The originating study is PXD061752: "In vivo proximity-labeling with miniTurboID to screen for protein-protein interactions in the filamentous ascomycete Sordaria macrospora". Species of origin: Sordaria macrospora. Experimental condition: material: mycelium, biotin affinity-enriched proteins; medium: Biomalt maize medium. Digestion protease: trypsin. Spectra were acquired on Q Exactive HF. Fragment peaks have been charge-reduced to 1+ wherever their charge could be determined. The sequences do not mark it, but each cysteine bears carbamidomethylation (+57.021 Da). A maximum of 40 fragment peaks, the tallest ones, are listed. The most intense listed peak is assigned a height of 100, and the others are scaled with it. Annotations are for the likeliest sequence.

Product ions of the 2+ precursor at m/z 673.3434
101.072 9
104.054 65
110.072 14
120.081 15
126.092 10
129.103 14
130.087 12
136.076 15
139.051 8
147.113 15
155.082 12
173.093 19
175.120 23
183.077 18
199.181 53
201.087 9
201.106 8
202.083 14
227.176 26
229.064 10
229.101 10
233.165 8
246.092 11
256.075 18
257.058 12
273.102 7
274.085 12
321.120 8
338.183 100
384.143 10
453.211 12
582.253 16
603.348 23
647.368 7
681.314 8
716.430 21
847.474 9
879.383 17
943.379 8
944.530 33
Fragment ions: 104.054 [imm. M], 944.530 [y9+], 603.348 [y6+], 716.430 [y7+], 173.093 [a2+], 183.077 [b2-H2O+], 147.113 [y1+], 129.103 [y1-H2O+], 130.087 [y1-NH3+], 201.087 [b2+], 847.474 [y8+]
Peptide candidates: {"EASNPMLSAANLK": "high"}
Formula: C56H96N16O20S; Mass error: +1.1 ppm; Backbone bonds with an ion: 6 of 12; Protein match: Reverse transcriptase domain-containing protein (SMACR_06591, A0A8S8ZYK5); Location: 66-78; Organism: Sordaria macrospora